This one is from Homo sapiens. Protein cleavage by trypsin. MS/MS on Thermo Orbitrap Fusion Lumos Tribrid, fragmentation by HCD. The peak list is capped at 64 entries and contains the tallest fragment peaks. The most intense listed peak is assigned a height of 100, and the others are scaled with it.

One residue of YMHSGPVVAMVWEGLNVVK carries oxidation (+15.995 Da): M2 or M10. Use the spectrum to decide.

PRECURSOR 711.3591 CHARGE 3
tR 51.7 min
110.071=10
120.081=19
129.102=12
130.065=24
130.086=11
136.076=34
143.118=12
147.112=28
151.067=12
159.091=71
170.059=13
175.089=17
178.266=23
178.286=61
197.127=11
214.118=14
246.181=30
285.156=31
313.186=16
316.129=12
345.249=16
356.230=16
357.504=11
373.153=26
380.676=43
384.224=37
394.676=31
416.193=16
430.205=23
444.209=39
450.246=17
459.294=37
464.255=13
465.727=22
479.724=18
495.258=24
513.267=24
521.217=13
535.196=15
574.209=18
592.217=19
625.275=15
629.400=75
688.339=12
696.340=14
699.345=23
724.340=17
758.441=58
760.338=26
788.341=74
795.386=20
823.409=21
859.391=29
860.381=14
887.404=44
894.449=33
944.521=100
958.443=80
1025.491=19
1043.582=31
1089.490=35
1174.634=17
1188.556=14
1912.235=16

b7 at 788.341, b8 at 887.404 and b9 at 958.443 can be matched with the modification on M2, but not with it on M10. The modification is on M2: YM[+15.9949]HSGPVVAMVWEGLNVVK.

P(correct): 99%
Peaks accounted for: 147.112 y1, 246.181 y2, 345.249 y3, 459.294 y4, 629.400 y6, 758.441 y7, 944.521 y8, 1043.582 y9, 1174.634 y10, 535.196 b4, 592.217 b5, 788.341 b7, 394.676 b7²⁺, 887.404 b8, 444.209 b8²⁺, 958.443 b9, 479.724 b9²⁺, 1089.490 b10, 1188.556 b11, 129.102 y1-H2O, 130.086 y1-NH3, 464.255 y8-NH3²⁺, 574.209 b5-H2O, 625.275 b6-CH4SO, 724.340 b7-CH4SO, 823.409 b8-CH4SO, 894.449 b9-CH4SO, 1025.491 b10-CH4SO, 197.127 int(PV), 214.118 int(NV), 285.156 int(GLN), 313.186 int(NVV), 316.129 int(WE), 373.153 int(WEG), 384.224 int(GLNV), 110.071 imm H, 136.076 imm Y, 159.091 imm W